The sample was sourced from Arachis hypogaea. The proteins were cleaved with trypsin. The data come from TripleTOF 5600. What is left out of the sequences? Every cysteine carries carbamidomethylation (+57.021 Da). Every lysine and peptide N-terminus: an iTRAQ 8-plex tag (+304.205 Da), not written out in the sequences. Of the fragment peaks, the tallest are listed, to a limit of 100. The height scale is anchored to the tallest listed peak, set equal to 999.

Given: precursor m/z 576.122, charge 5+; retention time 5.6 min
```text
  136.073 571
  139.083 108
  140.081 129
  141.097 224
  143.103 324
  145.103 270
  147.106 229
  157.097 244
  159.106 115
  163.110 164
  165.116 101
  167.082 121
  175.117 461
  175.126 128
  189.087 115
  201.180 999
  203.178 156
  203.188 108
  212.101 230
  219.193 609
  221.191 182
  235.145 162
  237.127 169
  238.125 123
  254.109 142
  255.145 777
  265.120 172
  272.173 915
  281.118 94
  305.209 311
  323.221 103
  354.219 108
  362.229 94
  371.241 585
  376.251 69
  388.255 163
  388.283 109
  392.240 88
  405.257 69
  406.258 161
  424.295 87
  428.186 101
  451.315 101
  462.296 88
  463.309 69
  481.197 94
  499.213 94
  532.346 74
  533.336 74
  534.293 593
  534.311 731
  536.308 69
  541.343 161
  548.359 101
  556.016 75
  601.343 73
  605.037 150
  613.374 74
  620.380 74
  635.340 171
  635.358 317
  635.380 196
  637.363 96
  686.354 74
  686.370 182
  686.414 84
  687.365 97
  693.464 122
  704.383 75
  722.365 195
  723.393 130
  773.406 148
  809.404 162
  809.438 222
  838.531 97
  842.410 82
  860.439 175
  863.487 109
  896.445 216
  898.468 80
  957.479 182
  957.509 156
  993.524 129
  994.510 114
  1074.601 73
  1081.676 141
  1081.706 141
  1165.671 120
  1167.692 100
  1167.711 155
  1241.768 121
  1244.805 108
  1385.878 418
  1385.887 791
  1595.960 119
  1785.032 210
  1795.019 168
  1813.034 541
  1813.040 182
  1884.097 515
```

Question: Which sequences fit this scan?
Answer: TKKDPNSEAPSSSTYVPR 99%

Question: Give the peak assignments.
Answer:
imm. Y	136.073
y1	175.117
y2-NH3	255.145
y2	272.173
y3-NH3	354.219
y3	371.241
b1	406.258
b3+++	424.295
int PNSEA	499.213
y4	534.311
y5	635.358
y6-H2O	704.383
y7	809.404
y8	896.445
b4	1385.887
b8-H2O	1795.019
b8	1813.040
b9	1884.097